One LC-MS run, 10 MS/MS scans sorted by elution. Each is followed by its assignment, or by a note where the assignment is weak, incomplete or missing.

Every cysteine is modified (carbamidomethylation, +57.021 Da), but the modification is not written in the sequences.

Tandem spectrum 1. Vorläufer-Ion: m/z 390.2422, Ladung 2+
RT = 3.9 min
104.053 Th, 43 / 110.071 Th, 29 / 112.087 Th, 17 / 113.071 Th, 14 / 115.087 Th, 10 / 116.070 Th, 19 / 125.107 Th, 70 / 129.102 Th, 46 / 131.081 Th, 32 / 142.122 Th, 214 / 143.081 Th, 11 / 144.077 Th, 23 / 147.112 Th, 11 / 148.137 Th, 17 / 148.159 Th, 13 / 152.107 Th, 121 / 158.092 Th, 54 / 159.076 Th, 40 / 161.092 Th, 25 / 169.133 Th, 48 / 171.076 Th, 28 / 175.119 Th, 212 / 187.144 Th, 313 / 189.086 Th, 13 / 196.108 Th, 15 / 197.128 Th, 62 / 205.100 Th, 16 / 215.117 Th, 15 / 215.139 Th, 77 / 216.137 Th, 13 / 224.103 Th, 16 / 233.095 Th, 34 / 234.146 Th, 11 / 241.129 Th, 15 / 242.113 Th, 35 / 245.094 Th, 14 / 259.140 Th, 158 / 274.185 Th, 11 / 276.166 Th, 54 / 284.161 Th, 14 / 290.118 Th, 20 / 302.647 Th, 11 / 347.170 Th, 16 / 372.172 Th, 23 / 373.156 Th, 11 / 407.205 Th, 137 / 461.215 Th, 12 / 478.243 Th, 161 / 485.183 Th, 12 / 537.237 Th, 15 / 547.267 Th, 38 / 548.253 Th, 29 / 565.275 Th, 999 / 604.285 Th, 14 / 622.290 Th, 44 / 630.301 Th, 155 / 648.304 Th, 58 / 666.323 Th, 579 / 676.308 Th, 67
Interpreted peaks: nothing assigned
Matches: none found
Precursor neutral mass: 778.470 Da

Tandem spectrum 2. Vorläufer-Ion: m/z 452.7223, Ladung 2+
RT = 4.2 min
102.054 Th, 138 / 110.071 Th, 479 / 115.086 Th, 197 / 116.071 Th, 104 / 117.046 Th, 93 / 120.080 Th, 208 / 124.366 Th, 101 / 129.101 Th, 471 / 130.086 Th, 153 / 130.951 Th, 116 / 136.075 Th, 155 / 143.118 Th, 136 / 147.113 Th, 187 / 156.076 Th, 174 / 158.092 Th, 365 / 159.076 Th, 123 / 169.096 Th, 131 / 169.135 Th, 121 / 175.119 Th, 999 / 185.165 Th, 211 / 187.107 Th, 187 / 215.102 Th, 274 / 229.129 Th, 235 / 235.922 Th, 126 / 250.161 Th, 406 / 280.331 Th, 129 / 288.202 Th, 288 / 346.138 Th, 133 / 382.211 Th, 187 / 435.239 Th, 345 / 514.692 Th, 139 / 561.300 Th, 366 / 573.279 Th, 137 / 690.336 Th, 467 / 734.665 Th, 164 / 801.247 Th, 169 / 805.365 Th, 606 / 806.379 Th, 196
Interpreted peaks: nothing assigned
Matches: no reliable match
Precursor neutral mass: 903.430 Da

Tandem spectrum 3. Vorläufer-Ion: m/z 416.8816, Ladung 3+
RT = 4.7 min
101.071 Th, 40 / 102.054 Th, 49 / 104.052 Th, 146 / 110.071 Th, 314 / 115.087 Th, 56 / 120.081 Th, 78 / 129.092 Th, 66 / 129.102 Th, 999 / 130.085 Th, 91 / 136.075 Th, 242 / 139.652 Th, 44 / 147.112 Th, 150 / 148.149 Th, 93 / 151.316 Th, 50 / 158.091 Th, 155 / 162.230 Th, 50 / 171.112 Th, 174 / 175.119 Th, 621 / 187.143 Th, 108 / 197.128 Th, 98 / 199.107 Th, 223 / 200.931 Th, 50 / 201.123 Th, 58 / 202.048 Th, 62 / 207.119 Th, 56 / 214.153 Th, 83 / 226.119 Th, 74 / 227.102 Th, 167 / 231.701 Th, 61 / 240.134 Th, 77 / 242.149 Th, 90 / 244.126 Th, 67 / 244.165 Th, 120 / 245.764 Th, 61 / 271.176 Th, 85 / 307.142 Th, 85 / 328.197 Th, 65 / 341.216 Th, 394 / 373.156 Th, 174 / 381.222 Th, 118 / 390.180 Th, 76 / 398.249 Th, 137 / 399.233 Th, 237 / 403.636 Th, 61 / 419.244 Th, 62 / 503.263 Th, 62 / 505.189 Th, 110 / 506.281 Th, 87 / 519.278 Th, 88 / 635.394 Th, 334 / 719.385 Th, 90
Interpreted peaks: nothing assigned
Matches: no peptide assigned
Precursor neutral mass: 1247.623 Da

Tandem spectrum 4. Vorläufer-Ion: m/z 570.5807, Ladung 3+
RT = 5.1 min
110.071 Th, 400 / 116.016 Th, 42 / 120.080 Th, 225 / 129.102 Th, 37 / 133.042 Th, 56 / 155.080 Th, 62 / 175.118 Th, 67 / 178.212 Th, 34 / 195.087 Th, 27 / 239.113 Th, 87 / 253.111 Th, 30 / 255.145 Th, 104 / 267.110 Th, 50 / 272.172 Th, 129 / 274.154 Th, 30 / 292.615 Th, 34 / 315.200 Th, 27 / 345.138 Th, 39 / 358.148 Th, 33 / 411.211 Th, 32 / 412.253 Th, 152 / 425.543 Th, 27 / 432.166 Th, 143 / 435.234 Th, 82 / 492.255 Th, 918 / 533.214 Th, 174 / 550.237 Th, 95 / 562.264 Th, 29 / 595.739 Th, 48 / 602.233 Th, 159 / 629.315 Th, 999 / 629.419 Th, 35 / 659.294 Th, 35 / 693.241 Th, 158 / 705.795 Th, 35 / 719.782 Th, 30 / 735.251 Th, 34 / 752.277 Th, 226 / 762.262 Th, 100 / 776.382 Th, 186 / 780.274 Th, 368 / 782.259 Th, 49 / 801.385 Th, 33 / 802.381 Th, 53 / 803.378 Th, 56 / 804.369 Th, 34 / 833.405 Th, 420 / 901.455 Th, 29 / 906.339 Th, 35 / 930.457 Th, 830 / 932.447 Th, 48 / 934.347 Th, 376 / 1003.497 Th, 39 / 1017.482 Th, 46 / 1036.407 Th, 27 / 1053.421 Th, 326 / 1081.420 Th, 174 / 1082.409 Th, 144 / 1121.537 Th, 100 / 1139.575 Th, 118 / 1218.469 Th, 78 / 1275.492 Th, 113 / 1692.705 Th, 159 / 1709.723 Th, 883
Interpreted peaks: 175.12 y1 +R, 272.17 y2 +P, 435.23 y3 +Y, 492.26 y4 +G, 629.32 y5 +H, 776.38 y6 +F, 833.41 y7 +G, 930.46 y8 +P, 1017.48 y9 +S, 432.17 b3 +RCD, 533.21 b4 +T, 267.11 b4++, 693.24 b5 +C, 780.27 b6 +S, 934.35 b8 +PG, 1081.42 b9 +F, 1218.47 b10 +H, 1275.49 b11 +G, 719.78 b12++ +Y, 255.15 y2-NH3, 762.26 b6-H2O, 752.28 a6, 1053.42 a9, 1709.72 parent, 155.08 int PG, 195.09 int HG, 358.15 int HGY, 659.29 int PGFHGY, 110.07 imm(H), 120.08 imm(F), 133.04 imm(C(cam))
Matches: {"RCDTCSPGFHGYPR": "99%"}
Precursor neutral mass: 1708.720 Da

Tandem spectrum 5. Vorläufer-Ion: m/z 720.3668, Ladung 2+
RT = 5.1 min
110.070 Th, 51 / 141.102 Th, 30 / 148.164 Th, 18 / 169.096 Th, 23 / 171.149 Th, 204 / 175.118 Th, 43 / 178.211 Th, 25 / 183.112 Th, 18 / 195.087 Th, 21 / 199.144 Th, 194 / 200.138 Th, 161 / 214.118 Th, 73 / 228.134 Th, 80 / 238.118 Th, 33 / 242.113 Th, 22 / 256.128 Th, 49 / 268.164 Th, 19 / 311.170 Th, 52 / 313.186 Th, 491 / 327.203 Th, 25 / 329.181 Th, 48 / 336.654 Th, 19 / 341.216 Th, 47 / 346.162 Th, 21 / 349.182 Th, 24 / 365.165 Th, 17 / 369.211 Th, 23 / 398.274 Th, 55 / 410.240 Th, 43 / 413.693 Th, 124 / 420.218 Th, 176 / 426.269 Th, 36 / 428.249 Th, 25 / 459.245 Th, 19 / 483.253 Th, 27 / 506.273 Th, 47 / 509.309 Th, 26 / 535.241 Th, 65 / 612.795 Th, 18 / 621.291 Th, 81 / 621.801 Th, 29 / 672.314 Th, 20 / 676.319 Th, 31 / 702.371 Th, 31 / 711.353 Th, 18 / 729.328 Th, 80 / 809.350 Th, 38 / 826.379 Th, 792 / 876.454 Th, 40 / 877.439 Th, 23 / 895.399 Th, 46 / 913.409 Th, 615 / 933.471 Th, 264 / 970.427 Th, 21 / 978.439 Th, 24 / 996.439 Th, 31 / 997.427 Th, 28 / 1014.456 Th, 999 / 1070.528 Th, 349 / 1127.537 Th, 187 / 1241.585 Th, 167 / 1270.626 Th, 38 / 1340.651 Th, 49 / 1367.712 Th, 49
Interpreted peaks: 175.12 y1 +R, 349.18 y3 +SS, 420.22 y4 +A, 535.24 y5 +D, 729.33 y7 +GH, 365.17 y7++, 826.38 y8 +P, 413.69 y8++, 913.41 y9 +S, 1014.46 y10 +T, 1127.54 y11 +I, 1241.59 y12 +N, 621.29 y12++, 1340.65 y13 +V, 199.14 b2 +VV, 313.19 b3 +N, 426.27 b4 +I, 809.35 y8-NH3, 895.40 y9-H2O, 996.44 y10-H2O, 997.43 y10-NH3, 509.31 b5-H2O, 171.15 a2, 398.27 a4, 711.35 parent-H2O++, 195.09 int GH, 200.14 int NI-CO, 214.12 int VN, 228.13 int NI, 242.11 int SPG, 311.17 int NIT-H2O, 327.20 int VNI, 329.18 int NIT, 428.25 int VNIT, 110.07 imm(H)
Matches: {"VVNITSPGHDASSR": "99%"}
Precursor neutral mass: 1438.719 Da

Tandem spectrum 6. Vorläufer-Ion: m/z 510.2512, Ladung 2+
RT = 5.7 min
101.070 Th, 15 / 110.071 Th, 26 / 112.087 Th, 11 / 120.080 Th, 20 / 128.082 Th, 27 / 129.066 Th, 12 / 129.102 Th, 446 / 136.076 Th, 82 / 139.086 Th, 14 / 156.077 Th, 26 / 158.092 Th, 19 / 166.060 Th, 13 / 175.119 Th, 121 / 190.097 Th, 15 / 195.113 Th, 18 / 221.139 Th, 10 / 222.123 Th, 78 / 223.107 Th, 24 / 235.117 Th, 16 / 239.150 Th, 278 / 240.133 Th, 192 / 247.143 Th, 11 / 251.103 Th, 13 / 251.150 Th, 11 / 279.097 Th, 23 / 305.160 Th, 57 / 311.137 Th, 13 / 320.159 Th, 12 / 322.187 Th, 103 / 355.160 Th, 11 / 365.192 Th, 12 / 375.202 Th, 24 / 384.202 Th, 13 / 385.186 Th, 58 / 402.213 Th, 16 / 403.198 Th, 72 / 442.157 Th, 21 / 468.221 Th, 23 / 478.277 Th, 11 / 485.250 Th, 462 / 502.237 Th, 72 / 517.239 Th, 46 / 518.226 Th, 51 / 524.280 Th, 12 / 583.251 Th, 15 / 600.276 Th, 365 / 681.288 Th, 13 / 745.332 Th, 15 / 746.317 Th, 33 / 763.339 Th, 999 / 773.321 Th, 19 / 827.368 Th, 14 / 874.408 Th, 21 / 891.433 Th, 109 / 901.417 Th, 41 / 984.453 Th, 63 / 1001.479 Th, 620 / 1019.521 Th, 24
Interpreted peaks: 175.12 y1 +R, 322.19 y2 +F, 485.25 y3 +Y, 600.28 y4 +D, 763.34 y5 +Y, 891.43 y6 +K, 158.09 y1-NH3, 305.16 y2-NH3, 468.22 y3-NH3, 583.25 y4-NH3, 745.33 y5-H2O, 746.32 y5-NH3, 874.41 y6-NH3, 239.15 b2-H2O, 240.13 b2-NH3, 402.21 b3-H2O, 403.20 b3-NH3, 517.24 b4-H2O, 518.23 b4-NH3, 681.29 b5-NH3, 827.37 b6-H2O, 101.07 a1, 251.10 int YD-CO, 279.10 int YD, 311.14 int YF, 442.16 int YDY, 112.09 imm(R-NH3), 120.08 imm(F), 136.08 imm(Y)
Matches: {"QKYDYFR": "99%"}
Precursor neutral mass: 1018.488 Da

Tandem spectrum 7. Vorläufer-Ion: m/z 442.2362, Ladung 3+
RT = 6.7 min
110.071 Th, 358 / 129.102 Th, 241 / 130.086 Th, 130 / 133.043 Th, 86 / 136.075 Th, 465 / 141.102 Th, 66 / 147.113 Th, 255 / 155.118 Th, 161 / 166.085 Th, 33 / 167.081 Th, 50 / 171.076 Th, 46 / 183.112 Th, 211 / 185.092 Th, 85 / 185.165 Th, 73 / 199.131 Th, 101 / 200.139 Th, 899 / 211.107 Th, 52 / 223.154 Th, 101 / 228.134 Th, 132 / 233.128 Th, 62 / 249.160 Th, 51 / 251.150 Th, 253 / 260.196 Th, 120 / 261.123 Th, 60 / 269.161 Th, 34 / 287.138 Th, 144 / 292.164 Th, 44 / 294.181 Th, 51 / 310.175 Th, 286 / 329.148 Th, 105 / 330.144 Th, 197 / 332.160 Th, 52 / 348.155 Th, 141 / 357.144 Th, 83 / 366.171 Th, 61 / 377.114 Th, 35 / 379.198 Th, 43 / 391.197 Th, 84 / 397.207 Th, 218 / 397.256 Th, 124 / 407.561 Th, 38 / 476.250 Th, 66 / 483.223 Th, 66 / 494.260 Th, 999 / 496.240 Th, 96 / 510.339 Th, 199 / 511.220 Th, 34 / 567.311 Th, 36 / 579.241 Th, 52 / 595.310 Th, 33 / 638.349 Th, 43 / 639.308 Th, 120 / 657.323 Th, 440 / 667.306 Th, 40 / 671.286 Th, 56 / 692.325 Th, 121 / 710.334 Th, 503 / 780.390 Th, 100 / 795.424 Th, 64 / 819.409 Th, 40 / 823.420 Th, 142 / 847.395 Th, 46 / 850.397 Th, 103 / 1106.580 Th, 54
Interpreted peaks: nothing assigned
Matches: unknown
Precursor neutral mass: 1323.687 Da

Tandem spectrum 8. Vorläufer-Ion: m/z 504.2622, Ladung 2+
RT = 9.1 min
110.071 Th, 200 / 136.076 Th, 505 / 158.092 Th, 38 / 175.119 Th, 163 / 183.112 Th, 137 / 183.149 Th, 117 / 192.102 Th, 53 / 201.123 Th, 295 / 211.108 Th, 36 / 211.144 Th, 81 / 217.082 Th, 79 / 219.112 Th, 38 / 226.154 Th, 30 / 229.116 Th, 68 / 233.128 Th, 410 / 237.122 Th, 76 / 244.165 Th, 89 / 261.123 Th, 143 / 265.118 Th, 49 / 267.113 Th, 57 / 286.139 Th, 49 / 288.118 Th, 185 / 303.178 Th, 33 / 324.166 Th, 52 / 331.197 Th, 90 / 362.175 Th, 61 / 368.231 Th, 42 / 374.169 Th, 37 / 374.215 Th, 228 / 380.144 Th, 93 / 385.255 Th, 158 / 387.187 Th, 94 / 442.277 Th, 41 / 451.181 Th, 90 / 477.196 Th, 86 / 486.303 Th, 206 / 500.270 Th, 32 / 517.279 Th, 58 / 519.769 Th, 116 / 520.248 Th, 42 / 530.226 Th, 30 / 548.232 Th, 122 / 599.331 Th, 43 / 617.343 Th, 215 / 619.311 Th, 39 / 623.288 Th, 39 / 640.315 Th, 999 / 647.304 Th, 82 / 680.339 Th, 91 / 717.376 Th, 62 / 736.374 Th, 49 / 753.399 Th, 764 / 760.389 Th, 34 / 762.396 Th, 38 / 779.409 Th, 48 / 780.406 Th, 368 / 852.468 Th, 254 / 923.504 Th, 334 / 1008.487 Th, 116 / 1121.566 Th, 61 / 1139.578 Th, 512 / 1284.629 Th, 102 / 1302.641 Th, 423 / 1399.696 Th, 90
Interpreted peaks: 244.17 y2 +PK, 331.20 y3 +S, 517.28 y4 +W, 680.34 y5 +Y, 779.41 y6 +V, 229.12 b2 +EV, 226.15 y2-H2O, 211.11 b2-H2O, 201.12 a2, 136.08 imm(Y)
Matches: {"EVVYWSPK": "90%"}
Precursor neutral mass: 1006.510 Da

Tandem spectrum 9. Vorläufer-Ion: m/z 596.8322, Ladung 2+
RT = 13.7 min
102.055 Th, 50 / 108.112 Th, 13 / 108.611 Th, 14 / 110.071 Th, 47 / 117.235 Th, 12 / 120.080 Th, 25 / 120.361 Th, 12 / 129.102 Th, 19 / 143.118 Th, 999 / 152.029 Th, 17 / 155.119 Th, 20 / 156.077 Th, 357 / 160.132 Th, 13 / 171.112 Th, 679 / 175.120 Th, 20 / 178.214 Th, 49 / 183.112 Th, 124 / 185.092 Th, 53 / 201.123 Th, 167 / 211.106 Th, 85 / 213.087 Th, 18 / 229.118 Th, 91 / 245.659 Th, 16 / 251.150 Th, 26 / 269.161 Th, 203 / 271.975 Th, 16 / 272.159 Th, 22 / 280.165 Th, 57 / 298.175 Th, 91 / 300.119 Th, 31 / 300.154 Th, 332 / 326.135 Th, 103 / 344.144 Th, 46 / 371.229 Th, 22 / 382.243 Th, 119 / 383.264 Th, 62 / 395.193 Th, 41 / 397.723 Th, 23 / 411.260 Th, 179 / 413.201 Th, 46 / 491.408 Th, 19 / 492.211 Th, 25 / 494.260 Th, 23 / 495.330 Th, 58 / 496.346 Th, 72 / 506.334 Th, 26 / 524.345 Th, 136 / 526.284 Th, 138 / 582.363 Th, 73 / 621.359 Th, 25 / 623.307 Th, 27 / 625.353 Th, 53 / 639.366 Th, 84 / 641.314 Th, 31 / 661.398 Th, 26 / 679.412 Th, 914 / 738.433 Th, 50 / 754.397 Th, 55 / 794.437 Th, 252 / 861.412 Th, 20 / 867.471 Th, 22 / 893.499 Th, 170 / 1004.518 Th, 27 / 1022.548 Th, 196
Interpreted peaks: nothing assigned
Matches: none found
Precursor neutral mass: 1191.650 Da

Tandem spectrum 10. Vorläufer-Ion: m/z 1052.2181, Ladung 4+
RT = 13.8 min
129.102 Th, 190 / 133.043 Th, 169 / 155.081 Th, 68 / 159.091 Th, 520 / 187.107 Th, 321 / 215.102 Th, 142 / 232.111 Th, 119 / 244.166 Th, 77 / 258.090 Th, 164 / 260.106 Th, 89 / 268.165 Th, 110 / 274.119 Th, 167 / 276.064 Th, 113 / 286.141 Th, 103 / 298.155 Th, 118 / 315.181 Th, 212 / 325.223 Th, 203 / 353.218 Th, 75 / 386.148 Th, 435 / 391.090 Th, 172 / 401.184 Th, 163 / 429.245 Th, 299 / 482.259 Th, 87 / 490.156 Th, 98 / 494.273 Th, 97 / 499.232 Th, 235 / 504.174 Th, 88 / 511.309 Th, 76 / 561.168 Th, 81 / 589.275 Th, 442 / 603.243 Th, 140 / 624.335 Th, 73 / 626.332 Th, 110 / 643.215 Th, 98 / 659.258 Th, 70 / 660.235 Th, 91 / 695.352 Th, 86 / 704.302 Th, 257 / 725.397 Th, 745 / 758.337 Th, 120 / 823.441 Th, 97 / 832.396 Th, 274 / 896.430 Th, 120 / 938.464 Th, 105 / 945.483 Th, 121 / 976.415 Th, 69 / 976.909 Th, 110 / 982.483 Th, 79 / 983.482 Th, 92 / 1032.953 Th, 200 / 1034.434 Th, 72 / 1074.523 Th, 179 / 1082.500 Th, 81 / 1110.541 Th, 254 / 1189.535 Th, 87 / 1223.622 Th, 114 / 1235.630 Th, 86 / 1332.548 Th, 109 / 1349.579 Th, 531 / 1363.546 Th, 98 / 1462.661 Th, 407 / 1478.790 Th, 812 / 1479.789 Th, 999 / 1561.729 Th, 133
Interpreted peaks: 429.25 y4, 589.28 y5 +C, 704.30 y6 +D, 832.40 y7 +K, 945.48 y8 +L, 1074.52 y9 +E, 1349.58 y11 +CD, 1462.66 y12 +I, 1561.73 y13 +V, 976.42 y16++ +CDD, 1032.95 y17++ +L, 1082.50 y18++ +V, 215.10 b2 +DV, 401.18 b3 +W, 626.33 b5 +KP, 725.40 b6 +V, 982.48 b8 +PC, 1110.54 b9 +Q, 1223.62 b10 +I, 129.10 y1-H2O, 1332.55 y11-NH3, 187.11 a2, 232.11 int CV-CO, 258.09 int PC, 260.11 int CV, 276.06 int CD, 315.18 int WK, 325.22 int KPV, 386.15 int PCQ, 391.09 int CDD, 490.16 int CDDV, 499.23 int PCQI, 504.17 int LCDD, 695.35 int PVPCQI, 133.04 imm(C(cam)), 159.09 imm(W), 976.91 y16++ isotope, 983.48 b8 isotope
Matches: {"DVWKPVPCQICVCDNGNVLCDDVICDELKDCPNAK": "99%"}
Precursor neutral mass: 4204.843 Da

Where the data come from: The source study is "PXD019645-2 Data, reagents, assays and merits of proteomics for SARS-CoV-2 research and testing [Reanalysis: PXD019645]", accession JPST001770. Cleavage enzyme: trypsin. The measurements were made on Orbitrap Fusion Lumos.